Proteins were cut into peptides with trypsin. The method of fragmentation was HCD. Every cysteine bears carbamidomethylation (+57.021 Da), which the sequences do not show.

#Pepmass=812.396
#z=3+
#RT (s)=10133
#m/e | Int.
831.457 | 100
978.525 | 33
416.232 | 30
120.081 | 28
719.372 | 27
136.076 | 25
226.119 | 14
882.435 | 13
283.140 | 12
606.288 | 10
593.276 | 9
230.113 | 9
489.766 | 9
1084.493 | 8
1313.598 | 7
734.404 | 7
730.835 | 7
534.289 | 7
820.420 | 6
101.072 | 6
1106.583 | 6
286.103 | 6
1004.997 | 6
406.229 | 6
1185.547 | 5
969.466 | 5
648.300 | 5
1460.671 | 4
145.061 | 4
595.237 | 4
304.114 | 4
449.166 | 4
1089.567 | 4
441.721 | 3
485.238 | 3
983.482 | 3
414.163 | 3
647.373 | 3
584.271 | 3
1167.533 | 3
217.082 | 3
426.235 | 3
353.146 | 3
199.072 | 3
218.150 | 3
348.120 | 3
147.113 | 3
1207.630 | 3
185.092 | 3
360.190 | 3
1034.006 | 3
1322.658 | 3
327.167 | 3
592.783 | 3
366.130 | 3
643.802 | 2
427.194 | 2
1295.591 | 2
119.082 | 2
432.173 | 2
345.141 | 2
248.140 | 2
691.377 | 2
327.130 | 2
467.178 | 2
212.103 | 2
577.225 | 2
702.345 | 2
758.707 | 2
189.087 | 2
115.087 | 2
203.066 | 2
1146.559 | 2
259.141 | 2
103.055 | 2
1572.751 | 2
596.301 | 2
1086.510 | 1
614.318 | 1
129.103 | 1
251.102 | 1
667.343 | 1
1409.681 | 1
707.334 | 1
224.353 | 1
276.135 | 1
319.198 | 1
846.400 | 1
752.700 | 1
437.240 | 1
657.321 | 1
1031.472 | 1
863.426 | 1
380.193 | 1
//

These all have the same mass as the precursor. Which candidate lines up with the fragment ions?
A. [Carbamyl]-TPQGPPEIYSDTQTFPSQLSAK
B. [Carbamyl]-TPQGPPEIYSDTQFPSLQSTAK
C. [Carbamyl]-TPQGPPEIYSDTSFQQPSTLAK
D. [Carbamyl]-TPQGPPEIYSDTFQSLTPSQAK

B: [Carbamyl]-TPQGPPEIYSDTQFPSLQSTAK.

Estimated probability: 0.99
Annotation:
* 101.072 = Imm-Q
* 120.081 = Imm-F
* 129.103 = y1-H2O
* 136.076 = Imm-Y
* 145.061 = b1
* 147.113 = y1
* 185.092 = internal PS
* 189.087 = internal ST
* 199.072 = internal DT-H2O
* 203.066 = internal SD
* 212.103 = internal TQ-H2O
* 217.082 = internal DT
* 218.150 = y2
* 226.119 = internal PQ
* 230.113 = internal TQ
* 248.140 = internal QF-CO
* 251.102 = internal YS
* 276.135 = internal QF
* 283.140 = internal PQG
* 286.103 = internal SDT-H2O
* 304.114 = internal SDT
* 319.198 = y3
* 327.130 = internal DTQ-H2O
* 345.141 = internal DTQ
* 348.120 = internal YSD-H2O
* 353.146 = b3-NH3
* 366.130 = internal YSD
* 380.193 = internal PQGP
* 406.229 = y4
* 416.232 = y8 2+
* 426.235 = internal PSLQ
* 427.194 = b4
* 432.173 = internal SDTQ
* 437.240 = internal PPEI
* 467.178 = internal YSDT
* 489.766 = y9 2+
* 534.289 = y5
* 606.288 = internal PQGPPE
* 614.318 = internal PSLQST
* 647.373 = y6
* 734.404 = y7
* 831.457 = y8
* 846.400 = b8-NH3
* 863.426 = b8
* 978.525 = y9
* 1004.997 = y18 2+
* 1089.567 = y10-NH3
* 1106.583 = y10
* 1207.630 = y11
* 1322.658 = y12
* 1409.681 = y13
* 1572.751 = y14